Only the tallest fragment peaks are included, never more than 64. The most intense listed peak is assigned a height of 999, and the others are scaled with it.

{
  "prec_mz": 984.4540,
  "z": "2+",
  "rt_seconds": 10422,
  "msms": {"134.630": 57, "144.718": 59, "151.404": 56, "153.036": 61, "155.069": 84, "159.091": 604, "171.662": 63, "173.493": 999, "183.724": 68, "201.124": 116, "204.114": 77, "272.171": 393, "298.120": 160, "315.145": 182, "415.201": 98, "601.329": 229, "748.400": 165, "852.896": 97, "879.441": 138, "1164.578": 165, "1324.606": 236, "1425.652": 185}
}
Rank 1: DLWQTC(cam)GDLMFSLEPR
Reliability: near certain, 99%
Mods: carbamidomethylation on C6 | Elemental formula: C86H130N22O27S2 | Error: +0.9 ppm | Matched intensity: 58% | Cleavages seen: 8 of 15 | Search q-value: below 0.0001 | Precursor neutral mass: 1966.893 Da
Labelled peaks:
- imm. W, 159.091
- a2+, 201.124
- y2+, 272.171
- int WQ, 315.145
- b3+, 415.201
- y5+, 601.329
- y6+, 748.400
- y7+, 879.441
- y10+, 1164.578
- y11+, 1324.606
- y12+, 1425.652

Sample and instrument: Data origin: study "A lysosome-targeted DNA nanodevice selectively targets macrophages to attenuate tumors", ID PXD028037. The analysed material came from Mus musculus. The study asks why tumor-associated macrophages cross-present antigens poorly, linking this to hyperactive lysosomal cysteine protease activity, and tests a lysosome-targeted DNA nanodevice (E64-DNA) that inhibits these proteases in mouse tumor models. Proteomics compared whole-cell lysates of M1 and M2 bone marrow-derived macrophages and sorted M1-like and M2-like tumor-associated macrophages. Proteolysis was carried out with trypsin. For these measurements the instrument was Orbitrap Fusion Lumos and fragmentation was done by HCD.